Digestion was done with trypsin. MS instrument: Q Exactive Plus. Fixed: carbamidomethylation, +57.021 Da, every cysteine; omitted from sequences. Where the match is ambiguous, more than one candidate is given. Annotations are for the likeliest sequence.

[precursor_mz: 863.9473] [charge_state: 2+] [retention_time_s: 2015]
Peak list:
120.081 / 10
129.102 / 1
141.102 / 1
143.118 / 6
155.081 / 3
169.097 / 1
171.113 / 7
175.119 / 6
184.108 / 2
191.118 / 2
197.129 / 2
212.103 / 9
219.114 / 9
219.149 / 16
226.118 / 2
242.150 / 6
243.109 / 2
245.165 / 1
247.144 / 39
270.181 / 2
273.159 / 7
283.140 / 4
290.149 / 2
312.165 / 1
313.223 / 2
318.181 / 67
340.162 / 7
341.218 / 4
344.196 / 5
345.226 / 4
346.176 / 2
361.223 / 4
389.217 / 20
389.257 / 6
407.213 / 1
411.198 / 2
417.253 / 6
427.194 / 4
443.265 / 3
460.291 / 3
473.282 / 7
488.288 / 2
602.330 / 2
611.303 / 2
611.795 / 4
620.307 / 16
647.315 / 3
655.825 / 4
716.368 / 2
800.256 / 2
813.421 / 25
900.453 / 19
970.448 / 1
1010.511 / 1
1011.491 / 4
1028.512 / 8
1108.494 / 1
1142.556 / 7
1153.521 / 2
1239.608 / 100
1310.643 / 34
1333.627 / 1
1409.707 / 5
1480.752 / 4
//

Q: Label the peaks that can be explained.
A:
175.119,y_1
345.226,y_3
473.282,y_4
602.330,y_5
716.368,y_6
813.421,y_7
900.453,y_8
1028.512,y_9
1142.556,y_10
1239.608,y_11
620.307,y_11++
1310.643,y_12
655.825,y_12++
1409.707,y_13
1480.752,y_14
247.144,b_2
318.181,b_3
417.253,b_4
488.288,b_5
1011.491,y_9-NH3
611.303,y_11-H2O++
611.795,y_11-NH3++
647.315,y_12-NH3++
219.149,a_2
389.257,a_4
460.291,a_5
141.102,internal-AP-CO
143.118,internal-AV-CO
169.097,internal-AP
171.113,internal-AV
184.108,internal-PN-CO
191.118,internal-FA-CO
212.103,internal-PN
219.114,internal-FA
242.150,internal-AVA
243.109,internal-NQ
283.140,internal-APN
340.162,internal-PNQ
389.217,internal-FAVA
411.198,internal-APNQ
427.194,internal-PNQS
120.081,immonium F

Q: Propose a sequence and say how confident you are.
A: VFAVAPNQSPNEQGLR (prob. 0.99)

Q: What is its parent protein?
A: Collagen alpha-2(VI) chain (COL6A2, A0A8C0T5Q7), residues 195 to 210.

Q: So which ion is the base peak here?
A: The annotation at m/z 1239.608 is y_11, which stands for the last 11 residues (PNQSPNEQGLR), charge 1+.

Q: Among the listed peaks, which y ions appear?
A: y1, y3, y4, y5, y6, y7, y8, y9, y10, y11, y12, y13 and y14.